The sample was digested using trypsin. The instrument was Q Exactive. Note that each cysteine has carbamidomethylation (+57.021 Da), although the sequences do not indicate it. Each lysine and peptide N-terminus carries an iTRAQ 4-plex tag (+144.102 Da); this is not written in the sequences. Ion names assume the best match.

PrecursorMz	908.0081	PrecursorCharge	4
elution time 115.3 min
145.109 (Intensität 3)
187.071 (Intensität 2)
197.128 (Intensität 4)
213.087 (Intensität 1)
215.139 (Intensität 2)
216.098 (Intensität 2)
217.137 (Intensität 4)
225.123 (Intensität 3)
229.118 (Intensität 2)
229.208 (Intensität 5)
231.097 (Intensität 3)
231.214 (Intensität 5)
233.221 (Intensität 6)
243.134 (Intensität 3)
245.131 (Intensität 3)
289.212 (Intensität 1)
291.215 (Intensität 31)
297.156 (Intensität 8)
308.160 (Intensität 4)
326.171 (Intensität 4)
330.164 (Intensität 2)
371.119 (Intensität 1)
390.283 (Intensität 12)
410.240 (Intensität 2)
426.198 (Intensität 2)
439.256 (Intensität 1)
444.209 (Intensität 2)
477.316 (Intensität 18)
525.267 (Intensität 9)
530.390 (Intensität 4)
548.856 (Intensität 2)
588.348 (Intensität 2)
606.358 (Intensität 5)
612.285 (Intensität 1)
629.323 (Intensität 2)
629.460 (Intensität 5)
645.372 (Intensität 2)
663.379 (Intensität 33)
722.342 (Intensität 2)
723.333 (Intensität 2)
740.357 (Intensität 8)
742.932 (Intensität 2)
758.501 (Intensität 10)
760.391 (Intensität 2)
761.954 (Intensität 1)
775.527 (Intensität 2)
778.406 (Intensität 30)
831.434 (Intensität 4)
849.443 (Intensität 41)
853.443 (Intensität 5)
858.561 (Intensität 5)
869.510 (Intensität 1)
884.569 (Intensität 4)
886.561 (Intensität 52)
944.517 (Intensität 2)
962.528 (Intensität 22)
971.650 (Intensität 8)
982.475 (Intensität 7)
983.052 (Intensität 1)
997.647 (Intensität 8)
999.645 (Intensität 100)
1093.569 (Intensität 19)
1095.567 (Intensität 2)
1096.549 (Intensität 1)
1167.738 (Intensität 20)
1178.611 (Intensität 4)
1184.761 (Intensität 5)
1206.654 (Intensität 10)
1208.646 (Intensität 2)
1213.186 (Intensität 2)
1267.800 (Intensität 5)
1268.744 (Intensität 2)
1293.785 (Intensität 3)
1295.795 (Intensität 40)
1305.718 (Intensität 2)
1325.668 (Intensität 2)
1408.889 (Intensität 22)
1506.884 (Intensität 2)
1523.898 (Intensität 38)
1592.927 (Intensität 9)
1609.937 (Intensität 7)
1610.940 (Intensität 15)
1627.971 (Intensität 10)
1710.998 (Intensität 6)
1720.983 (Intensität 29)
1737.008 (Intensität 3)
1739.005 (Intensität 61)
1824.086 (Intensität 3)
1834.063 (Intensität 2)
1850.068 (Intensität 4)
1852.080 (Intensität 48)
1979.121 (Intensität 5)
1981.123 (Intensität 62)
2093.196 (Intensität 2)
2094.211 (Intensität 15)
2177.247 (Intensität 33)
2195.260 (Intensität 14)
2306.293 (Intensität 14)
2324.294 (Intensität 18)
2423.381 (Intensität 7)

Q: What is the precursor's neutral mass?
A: 3628.003 Da [(m/z − 1.00728) × 4].

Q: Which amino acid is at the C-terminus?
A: It is lysine (K).

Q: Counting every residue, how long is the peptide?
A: 29 amino acid residues.

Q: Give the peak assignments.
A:
- 291.215: y1 +K
- 390.283: y2 +V
- 477.316: y3 +S
- 606.358: y4 +E
- 663.379: y5 +G
- 778.406: y6 +D
- 849.443: y7 +A
- 962.528: y8 +I
- 1093.569: y9 +M
- 1206.654: y10 +L
- 1305.718: y11 +V
- 530.390: b2 +LK
- 629.460: b3 +V
- 758.501: b4 +E
- 886.561: b5 +Q
- 999.645: b6 +I
- 548.856: b7++ +P
- 1167.738: b8 +A
- 1295.795: b9 +Q
- 1408.889: b10 +L
- 1523.898: b11 +D
- 1610.940: b12 +S
- 1739.005: b13 +Q
- 1852.080: b14 +I
- 1981.123: b15 +E
- 2094.211: b16 +L
- 2195.260: b17 +T
- 2324.294: b18 +E
- 2423.381: b19 +V
- 588.348: y4-H2O
- 645.372: y5-H2O
- 760.391: y6-H2O
- 831.434: y7-H2O
- 944.517: y8-H2O
- 1506.884: b11-NH3
- 1592.927: b12-H2O
- 1720.983: b13-H2O
- 1834.063: b14-H2O
- 2177.247: b17-H2O
- 2306.293: b18-H2O
- 858.561: a5
- 971.650: a6
- 1267.800: a9
- 1710.998: a13
- 1824.086: a14
- 187.071: int. AD
- 197.128: int. LT-H2O
- 213.087: int. TE-H2O
- 215.139: int. LT
- 216.098: int. SQ
- 217.137: int. LM-CO
- 225.123: int. IE-H2O
- 229.118: int. VE
- 231.097: int. TE
- 243.134: int. IE
- 245.131: int. LM
- 297.156: int. PAQ
- 330.164: int. TEV
- 410.240: int. QIPA
- 444.209: int. QLDS
- 525.267: int. PAQLD
- 145.109: tag ion

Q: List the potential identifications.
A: LKVEQIPAQLDSQIELTEVLMIADGESVK
Conf.: very high, 99%
Not ruled out: none close

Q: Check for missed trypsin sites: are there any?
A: 1, namely after K2.

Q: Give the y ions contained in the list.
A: y1, y2, y3, y4, y5, y6, y7, y8, y9, y10 and y11.

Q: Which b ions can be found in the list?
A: b2, b3, b4, b5, b6, b7, b8, b9, b10, b11, b12, b13, b14, b15, b16, b17, b18 and b19.